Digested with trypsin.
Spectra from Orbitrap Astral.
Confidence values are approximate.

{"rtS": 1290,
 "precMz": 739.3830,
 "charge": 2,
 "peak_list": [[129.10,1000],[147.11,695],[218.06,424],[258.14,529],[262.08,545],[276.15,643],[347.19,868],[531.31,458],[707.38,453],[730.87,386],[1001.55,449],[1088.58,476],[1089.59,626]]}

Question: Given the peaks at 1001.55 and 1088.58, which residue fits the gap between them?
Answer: Here the gap is 87.03, a match for serine (S) with its residue mass of 87.03.

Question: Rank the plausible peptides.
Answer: M[Oxidation]NKSELIDAIAEK, 99%

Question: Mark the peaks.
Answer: 129.10 [y1-18], 347.19 [y3], 147.11 [y1], 276.15 [y2], 1089.59 [y10 M+1], 262.08 [b2], 258.14 [y2-18], 1088.58 [y10], 531.31 [y5], 707.38 [p-64(2+)], 1001.55 [y9], 730.87 [p-17(2+)]

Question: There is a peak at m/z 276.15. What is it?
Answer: Identity of m/z 276.15: y2 - the last 2 residues (EK), charge 1+.

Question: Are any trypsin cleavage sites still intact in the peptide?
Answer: The number of missed sites is 1: after K3.

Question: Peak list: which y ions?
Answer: y1, y2, y3, y5, y9 and y10.